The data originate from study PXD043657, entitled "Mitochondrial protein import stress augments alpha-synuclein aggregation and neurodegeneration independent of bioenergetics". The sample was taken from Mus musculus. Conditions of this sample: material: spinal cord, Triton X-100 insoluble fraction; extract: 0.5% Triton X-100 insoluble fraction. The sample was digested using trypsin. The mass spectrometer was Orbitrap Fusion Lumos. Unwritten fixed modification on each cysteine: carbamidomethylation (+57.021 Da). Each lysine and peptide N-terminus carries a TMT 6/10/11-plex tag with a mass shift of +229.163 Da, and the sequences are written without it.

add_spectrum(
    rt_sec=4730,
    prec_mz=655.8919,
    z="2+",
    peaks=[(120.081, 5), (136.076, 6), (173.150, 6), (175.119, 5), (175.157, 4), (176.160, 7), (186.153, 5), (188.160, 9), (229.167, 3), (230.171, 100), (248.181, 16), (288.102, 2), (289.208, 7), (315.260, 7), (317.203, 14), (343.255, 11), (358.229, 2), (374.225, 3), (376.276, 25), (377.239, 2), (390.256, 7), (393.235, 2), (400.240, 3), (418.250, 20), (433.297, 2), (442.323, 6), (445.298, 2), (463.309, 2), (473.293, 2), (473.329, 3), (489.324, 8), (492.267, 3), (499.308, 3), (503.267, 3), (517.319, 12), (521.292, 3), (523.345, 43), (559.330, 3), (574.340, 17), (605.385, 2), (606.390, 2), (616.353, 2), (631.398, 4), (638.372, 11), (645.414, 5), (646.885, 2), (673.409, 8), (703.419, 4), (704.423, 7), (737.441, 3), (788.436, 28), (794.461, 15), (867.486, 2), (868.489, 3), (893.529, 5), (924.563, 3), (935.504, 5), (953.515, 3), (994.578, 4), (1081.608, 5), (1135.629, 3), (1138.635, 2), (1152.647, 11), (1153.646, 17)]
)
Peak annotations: 376.276: y1+ | 523.345: y2+ | 638.372: y3+ | 737.441: y4+ | 794.461: y5+ | 893.529: y6+ | 994.578: y7+ | 317.203: b1+ | 418.250: b2+ | 517.319: b3+ | 574.340: b4+ | 673.409: b5+ | 788.436: b6+ | 935.504: b7+ | 400.240: b2-H2O+ | 499.308: b3-H2O+ | 289.208: a1+ | 390.256: a2+ | 489.324: a3+ | 645.414: a5+ | 646.885: parent-H2O++ | 120.081: imm F | 230.171: whole tag
Peptide matches:
* STVGVDFK, 0.99
Share of listed intensity explained: 65%
Bond coverage: 7 of 7
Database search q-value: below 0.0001
Organism: Mus musculus
Order not shown by the fragments: none